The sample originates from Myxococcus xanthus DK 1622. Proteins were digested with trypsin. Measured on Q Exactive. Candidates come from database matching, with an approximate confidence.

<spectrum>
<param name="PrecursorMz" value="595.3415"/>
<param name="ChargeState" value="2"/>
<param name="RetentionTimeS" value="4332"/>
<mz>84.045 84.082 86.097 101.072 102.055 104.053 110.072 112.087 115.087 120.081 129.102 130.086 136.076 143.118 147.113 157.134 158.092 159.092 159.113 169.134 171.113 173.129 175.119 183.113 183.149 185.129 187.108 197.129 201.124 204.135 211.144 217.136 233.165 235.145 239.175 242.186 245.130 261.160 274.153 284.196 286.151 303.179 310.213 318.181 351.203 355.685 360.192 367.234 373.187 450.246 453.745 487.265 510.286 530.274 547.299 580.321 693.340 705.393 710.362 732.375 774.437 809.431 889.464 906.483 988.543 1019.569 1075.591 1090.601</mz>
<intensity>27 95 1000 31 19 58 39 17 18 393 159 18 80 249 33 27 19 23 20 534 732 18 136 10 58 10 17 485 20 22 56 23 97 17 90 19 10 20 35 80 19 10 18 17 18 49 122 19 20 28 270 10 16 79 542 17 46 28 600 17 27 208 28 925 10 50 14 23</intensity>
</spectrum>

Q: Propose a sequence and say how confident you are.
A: {"VALPVYPFQR": "near certain"}

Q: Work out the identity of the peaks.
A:
86.097: imm(L/I)
906.483: y7
171.113: b2
710.362: y5
547.299: y4
169.134: PV-CO internal
197.129: PV internal
120.081: imm(F)
453.745: y7^2
143.118: a2
809.431: y6
175.119: y1
360.192: PVY internal
136.076: imm(Y)
284.196: b3
530.274: y4-NH3
183.149: LP-CO internal
211.144: LP internal
1019.569: y8
355.685: y5^2
693.340: y5-NH3
101.072: imm(Q)
450.246: y3
889.464: y7-NH3
84.045: imm(Q-NH3)
157.134: AL-CO internal
217.136: PF-CO internal
1090.601: y9
373.187: PFQ internal
158.092: y1-NH3
286.151: y2-NH3
310.213: LPV internal
112.087: imm(R-NH3)
732.375: PVYPFQ internal
510.286: y8^2
303.179: y2
185.129: AL internal
245.130: PF internal